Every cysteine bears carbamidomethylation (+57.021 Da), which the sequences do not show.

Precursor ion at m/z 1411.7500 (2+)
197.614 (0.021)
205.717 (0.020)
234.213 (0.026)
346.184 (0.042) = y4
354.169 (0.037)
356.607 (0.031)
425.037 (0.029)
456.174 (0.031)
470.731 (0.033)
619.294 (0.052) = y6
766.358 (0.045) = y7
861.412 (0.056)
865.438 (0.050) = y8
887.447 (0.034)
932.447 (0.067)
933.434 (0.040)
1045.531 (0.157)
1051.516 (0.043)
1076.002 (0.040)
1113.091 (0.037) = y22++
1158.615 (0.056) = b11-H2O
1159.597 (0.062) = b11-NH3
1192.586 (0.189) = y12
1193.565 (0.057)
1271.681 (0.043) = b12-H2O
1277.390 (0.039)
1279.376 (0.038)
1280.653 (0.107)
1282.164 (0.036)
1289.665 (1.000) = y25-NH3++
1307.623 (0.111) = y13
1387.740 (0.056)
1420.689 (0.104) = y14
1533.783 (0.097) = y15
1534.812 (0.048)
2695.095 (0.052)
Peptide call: ARQLELGAEHALLLDAAGQVFSWGGGR
Confidence: highly likely
PTMs: none | Chemical formula: C125H196N38O37 | Calculated mass: 2821.4624 Da | Precursor error: +8.2 ppm | Bonds covered: 9 of 26 | From protein: RCC1 domain-containing protein 1 (RCCD1, A6NED2) | Taxon: Homo sapiens | Neutral mass: 2821.485 Da | Order not shown by the fragments: A1-E5, L6-L12, A16-Q19, S22-W23, G24-R27

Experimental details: Taxon: Homo sapiens. Digested with trypsin. The spectra were recorded with HCD fragmentation.